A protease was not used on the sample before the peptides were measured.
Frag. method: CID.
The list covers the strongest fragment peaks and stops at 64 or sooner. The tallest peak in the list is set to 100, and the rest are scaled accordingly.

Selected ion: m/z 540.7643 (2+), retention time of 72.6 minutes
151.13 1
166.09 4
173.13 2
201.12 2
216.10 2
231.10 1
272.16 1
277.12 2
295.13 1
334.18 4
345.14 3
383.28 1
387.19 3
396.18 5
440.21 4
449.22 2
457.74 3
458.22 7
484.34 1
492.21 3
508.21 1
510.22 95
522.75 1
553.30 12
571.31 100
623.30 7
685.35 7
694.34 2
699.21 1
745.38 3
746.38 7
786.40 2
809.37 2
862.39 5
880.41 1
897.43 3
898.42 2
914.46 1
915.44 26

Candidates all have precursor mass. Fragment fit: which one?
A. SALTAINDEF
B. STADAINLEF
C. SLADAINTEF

C.

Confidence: 99%
Identified fragments: y1 (166.09), a2 (173.13), b2 (201.12), internal NT (216.10), internal TE (231.10), b3 (272.16), y2-H2O (277.12), y2 (295.13), internal NTE (345.14), b4 (387.19), y3 (396.18), b5-H2O (440.21), b5 (458.22), y4-H2O (492.21), y4 (510.22), b6-H2O (553.30), b6 (571.31), y5 (623.30), b7 (685.35), y6 (694.34), b8 (786.40), y7 (809.37), y8-H2O (862.39), y8 (880.41), b9-H2O (897.43), b9-NH3 (898.42), b9 (915.44)